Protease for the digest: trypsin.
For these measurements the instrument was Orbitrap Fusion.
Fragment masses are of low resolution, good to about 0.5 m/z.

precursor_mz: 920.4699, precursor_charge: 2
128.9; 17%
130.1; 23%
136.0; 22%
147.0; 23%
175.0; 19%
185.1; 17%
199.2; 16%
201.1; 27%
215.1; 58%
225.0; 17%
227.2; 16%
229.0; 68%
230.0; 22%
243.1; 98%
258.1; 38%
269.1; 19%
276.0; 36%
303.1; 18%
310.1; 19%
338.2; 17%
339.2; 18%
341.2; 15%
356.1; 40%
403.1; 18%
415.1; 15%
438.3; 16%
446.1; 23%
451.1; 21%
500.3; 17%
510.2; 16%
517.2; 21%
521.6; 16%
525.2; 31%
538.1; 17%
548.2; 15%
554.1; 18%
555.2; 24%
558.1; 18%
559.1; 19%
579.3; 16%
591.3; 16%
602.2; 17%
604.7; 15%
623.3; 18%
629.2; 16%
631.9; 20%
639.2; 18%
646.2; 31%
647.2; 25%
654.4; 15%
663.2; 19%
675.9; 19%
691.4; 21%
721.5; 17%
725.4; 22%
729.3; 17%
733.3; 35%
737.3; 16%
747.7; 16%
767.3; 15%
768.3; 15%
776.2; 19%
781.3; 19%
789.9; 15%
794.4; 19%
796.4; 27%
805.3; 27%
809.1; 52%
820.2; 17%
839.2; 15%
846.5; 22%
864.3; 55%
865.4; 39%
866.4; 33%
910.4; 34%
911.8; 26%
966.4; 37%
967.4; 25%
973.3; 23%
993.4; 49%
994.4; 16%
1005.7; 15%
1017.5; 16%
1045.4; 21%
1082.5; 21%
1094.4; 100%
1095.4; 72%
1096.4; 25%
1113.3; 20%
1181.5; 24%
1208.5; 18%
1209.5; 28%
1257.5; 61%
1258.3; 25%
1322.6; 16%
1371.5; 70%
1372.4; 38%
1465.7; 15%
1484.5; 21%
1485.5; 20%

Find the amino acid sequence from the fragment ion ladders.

Precursor at m/z 920.4699 and 2+, hence neutral mass 1838.925 Da.

We read the y series from the C-terminus, starting from water plus a proton (19.018):
y1 175.0: +156.0 = R
y2 303.1: +128.1 = K/Q
y? 646.2: +343.1 = unidentified residues
y? 733.3: +87.1 = S
y? 864.3: +131.0 = M
y? 993.4: +129.1 = E
y? 1094.4: +101.0 = T
y? 1257.5: +163.1 = Y
y? 1371.5: +114.0 = N
y? 1484.5: +113.0 = L/I
From the last y ion to the whole peptide (MH+): 355.4 = unidentified residues

b ladder as read from the N-terminus, with a proton (1.007) as the base:
b2 243.1: +242.1 = possibly E + L/I, or K/Q + N (order not shown)
b3 356.1: +113.0 = L/I

Combined: <gap 242.1>LLNYTEMS<gap 343.1>(K/Q)R. These steps give only the mass of each gap. Leu and Ile weigh the same, so both are written L.

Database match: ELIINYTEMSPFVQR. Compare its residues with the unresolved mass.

242.1 Da is EL, whose residues add up to 242.127.
343.1 Da is PFV, whose residues add up to 343.190.
Total: 1838.924 Da calculated, 1838.925 Da from the precursor.

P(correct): 99%
Fragment annotation:
y1+: 175.0
y2+: 303.1
y5+: 646.2
y6+: 733.3
y7+: 864.3
y8+: 993.4
y9+: 1094.4
y10+: 1257.5
y11+: 1371.5
y12+: 1484.5
b2+: 243.1
b3+: 356.1
b2-H2O+: 225.0
b3-H2O+: 338.2
b4-H2O+: 451.1
b6-NH3+: 729.3
a2+: 215.1
a5+: 555.2
y10++ or y5-NH3+: 629.2
immonium Y: 136.0
y7+ isotope: 865.4
y8+ isotope: 994.4
y9+ isotope: 1095.4
y11+ isotope: 1372.4
y12+ isotope: 1485.5